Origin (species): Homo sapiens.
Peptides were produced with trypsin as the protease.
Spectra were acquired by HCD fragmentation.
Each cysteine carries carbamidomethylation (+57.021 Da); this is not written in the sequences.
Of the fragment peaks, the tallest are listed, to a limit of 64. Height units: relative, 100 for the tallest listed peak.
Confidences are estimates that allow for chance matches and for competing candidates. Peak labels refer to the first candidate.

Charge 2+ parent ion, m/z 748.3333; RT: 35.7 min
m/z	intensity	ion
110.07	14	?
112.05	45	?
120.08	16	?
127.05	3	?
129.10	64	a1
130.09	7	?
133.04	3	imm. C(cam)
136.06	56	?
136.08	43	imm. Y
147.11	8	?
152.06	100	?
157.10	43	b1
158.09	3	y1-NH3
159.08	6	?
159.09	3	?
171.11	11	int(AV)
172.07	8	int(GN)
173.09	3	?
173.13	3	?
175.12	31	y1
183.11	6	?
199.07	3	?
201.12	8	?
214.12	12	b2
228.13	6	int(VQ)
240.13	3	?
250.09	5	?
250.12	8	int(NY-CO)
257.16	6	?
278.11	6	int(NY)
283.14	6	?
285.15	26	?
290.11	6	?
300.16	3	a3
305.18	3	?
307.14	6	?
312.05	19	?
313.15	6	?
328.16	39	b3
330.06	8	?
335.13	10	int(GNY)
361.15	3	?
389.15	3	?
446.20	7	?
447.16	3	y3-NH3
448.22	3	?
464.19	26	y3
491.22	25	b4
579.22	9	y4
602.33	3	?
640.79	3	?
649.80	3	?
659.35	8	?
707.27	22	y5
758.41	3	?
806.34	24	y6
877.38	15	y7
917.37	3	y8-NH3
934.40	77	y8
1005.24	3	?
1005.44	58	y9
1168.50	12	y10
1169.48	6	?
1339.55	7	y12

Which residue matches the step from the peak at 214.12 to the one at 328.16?
Measured gap 114.04 versus residue mass 114.04: a match to asparagine (N).

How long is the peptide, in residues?
Its length is 13 residues.

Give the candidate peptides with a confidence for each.
(+43.01)-LGNYAGAVQDCER
Match confidence: almost certain, 99%

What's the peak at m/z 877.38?
At m/z 877.38 the ion is y7, which denotes the last 7 residues (AVQDCER), charge 1+.